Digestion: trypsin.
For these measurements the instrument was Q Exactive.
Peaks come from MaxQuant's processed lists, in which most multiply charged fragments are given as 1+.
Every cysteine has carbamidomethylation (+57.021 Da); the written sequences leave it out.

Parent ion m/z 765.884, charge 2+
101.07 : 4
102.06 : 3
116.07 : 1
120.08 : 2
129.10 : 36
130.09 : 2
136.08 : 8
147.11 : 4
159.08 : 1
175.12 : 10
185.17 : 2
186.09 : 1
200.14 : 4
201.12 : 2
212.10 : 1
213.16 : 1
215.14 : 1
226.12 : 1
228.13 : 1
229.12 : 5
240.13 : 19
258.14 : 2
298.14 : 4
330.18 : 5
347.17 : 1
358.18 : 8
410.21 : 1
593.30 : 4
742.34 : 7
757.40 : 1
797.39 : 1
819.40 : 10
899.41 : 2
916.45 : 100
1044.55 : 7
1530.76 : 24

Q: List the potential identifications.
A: [Gln->pyro-Glu]-QFVEKPPEFVGDR (confidence 99%)

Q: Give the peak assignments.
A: 175.12 [y1 +R], 347.17 [y3 +GD], 593.30 [y5 +FV], 819.40 [y7 +PE], 410.21 [y7^2], 916.45 [y8 +P], 1044.55 [y9 +K], 358.18 [b3 +[Gln->pyro-Glu]-QFV], 330.18 [a3], 1530.76 [parent], 201.12 [internal VE-CO], 229.12 [internal VE], 240.13 [internal EK-H2O], 258.14 [internal EK], 101.07 [immonium Q], 102.06 [immonium E], 120.08 [immonium F]

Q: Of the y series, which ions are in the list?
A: y1, y3, y5, y7, y8 and y9.